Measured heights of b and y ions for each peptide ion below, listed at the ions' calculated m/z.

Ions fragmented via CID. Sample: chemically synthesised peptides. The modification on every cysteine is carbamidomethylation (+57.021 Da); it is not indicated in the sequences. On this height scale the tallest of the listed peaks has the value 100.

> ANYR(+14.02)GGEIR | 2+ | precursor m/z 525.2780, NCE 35
  175.119;21 = y1
  186.087;5 = b2
  288.203;68 = y2
  349.151;3 = b3
  351.206;2 = y6(2+)
  381.680;1 = b7(2+)
  417.246;3 = y3
  432.738;7 = y7(2+)
  438.222;1 = b8(2+)
  474.267;6 = y4
  489.759;3 = y8(2+)
  519.267;5 = b4
  531.289;29 = y5
  576.289;1 = b5
  633.310;3 = b6
  762.353;100 = b7
  875.437;41 = b8

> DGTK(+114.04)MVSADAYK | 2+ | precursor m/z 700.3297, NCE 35
  274.103;2 = b3
  310.176;9 = y2
  381.213;15 = y3
  496.240;16 = y4
  516.241;13 = b4
  563.782;47 = y9(2+)
  567.277;20 = y5
  614.306;35 = y10(2+)
  627.277;2 = b11(2+)
  642.816;28 = y11(2+)
  647.282;21 = b5
  654.309;100 = y6
  746.350;38 = b6
  753.378;67 = y7
  833.382;7 = b7
  884.418;81 = y8
  904.419;7 = b8
  1019.446;8 = b9
  1090.483;7 = b10
  1126.556;7 = y9
  1253.547;9 = b11

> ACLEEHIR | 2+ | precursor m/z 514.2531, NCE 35
  175.119;9 = y1
  232.075;28 = b2
  288.203;12 = y2
  345.159;9 = b3
  398.719;20 = y6(2+)
  425.262;22 = y3
  474.202;8 = b4
  478.735;41 = y7(2+)
  554.305;32 = y4
  603.244;3 = b5
  683.347;68 = y5
  740.303;13 = b6
  796.431;100 = y6
  853.387;16 = b7